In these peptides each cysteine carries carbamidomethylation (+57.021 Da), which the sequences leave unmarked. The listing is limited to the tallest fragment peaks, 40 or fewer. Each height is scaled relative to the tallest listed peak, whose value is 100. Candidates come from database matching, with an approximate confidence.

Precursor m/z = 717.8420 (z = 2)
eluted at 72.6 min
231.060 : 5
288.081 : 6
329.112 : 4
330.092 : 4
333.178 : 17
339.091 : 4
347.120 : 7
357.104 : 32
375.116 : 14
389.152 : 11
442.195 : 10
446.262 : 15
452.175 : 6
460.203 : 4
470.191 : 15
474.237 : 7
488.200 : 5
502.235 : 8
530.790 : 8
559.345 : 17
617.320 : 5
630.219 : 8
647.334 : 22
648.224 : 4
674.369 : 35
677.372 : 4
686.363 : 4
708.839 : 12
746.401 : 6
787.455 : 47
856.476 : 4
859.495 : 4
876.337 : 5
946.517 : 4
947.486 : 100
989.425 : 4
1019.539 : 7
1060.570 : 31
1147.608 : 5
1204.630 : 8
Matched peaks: y3+ = 333.178, y4+ = 446.262, y5+ = 559.345, y6+ = 674.369, y7+ = 787.455, y8+ = 947.486, y9+ = 1060.570, y9++ = 530.790, y10+ = 1147.608, y11+ = 1204.630, b2+ = 231.060, b3+ = 288.081, b4+ = 375.116, b5+ = 488.200, b6+ = 648.224, b8+ = 876.337, b9+ = 989.425, b4-H2O+ = 357.104, b5-H2O+ = 470.191, b6-H2O+ = 630.219, a4+ = 347.120, a5+ = 460.203, precursor-H2O++ = 708.839, int. SICL = 474.237, int. ICLD = 502.235
First choice: DDGSICLDLLGEK
Reliability: 99%
PTMs: only the fixed ones
Calculated monoisotopic mass: 1433.6708 Da
Precursor error: -0.9 ppm
Explained intensity: 81%
Cleavages seen: 9 of 12
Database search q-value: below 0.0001

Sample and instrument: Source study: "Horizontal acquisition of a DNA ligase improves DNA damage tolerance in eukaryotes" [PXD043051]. In terms of species, the sample is from Adineta vaga. Recorded for this sample: material: whole animal soluble protein extract. The enzyme used for digestion was trypsin. The experiment used timsTOF Pro as its mass spectrometer.